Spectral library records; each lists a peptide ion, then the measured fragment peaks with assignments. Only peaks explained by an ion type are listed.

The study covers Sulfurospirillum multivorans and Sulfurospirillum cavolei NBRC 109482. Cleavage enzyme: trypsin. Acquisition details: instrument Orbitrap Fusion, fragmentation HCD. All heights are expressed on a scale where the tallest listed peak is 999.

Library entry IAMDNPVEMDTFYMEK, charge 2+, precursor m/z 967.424
104.0529	219	Imm-M
120.0808	514	Imm-F
129.1023	539	y1-18
130.0862	146	y1-17
136.0757	427	Imm-Y
147.1128	417	y1
157.1335	457	a2
185.1285	999	b2
258.1448	218	y2-18
276.1553	227	y2
318.1115	172	AMD internal
326.1710	295	PVE internal
361.1176	385	MDN internal
407.1959	408	y3
431.1959	314	b4
432.1546	217	AMDN internal
528.2126	317	b5-17
545.2392	230	b5
570.2596	491	y4
717.3286	213	y5
818.3761	288	y6
933.4032	303	y7
1064.4441	456	y8
1065.4463	519	y8 iso1
1193.4860	494	y9
1194.4879	668	y9 iso1
1389.6077	603	y11
Reliability: 0.99

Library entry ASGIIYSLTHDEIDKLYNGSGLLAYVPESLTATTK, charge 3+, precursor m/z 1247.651
129.1022	49	y1-18
136.0757	44	Imm-Y
198.0873	45	b3-18
248.1604	38	y2
301.1868	171	a4
329.1817	213	b4
349.2081	58	y3
371.2295	32	SGII internal
414.2713	68	a5
420.2452	70	y4
442.2658	127	b5
521.2928	89	y5
605.3292	48	b6
674.3518	33	b7-18
692.3613	38	b7
721.4087	56	y7
787.4381	33	b8-18
878.9596	88	b16^2
929.4932	37	y9-18
947.5048	999	y9
960.4910	51	b17^2
1017.5146	62	b18^2
1043.5530	36	b10
1046.5747	273	y10
1113.6058	43	y21^2
1118.0498	40	b21^2
1158.5767	56	b11
1166.0808	62	b22-17^2
1171.1190	35	y22^2
1174.5922	92	b22^2
1209.6357	345	y11
1222.1284	37	b23-18^2
1231.1353	102	b23^2
1231.6364	170	b23^2 iso1
1241.6428	55	parent-18^3
1241.9788	145	parent-17^3
1258.1484	58	b24-17^2
1266.6520	87	b24^2
1280.6738	384	y12
1287.6252	63	b12
1339.6787	35	b25-17^2
1348.1860	76	b25^2
1389.2151	43	b26-17^2
1393.7566	218	y13
1397.7195	116	b26^2
1398.2206	217	b26^2 iso1
1400.7064	127	b13
1418.2213	41	y26^2
1418.7277	96	y26^2 iso1
1468.7496	65	y27^2
1515.7335	98	b14
1563.8632	34	y15
Reliability: 0.99

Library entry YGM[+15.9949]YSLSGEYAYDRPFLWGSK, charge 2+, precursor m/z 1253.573
129.1021	73	y1-18
130.0860	53	y1-17
136.0756	121	Imm-Y
147.1127	96	y1
234.1446	58	y2
291.1659	193	y3
304.1289	62	b3-64
368.1271	236	b3
477.2454	198	y4
590.3301	56	y5
834.4493	104	y7
988.4821	64	y17^2
990.5538	205	y8
1070.0114	77	y18^2
1105.5778	82	y9
1221.5737	999	parent-64^2
1244.5642	79	parent-18^2
1245.0620	138	parent-17^2
1250.6292	54	y10-18
1268.6403	101	y10
1339.6818	121	y11
1502.7423	81	y12
1503.7455	85	y12 iso1
1688.8009	69	y14
1775.8381	173	y15
1888.9176	69	y16
Reliability: 0.99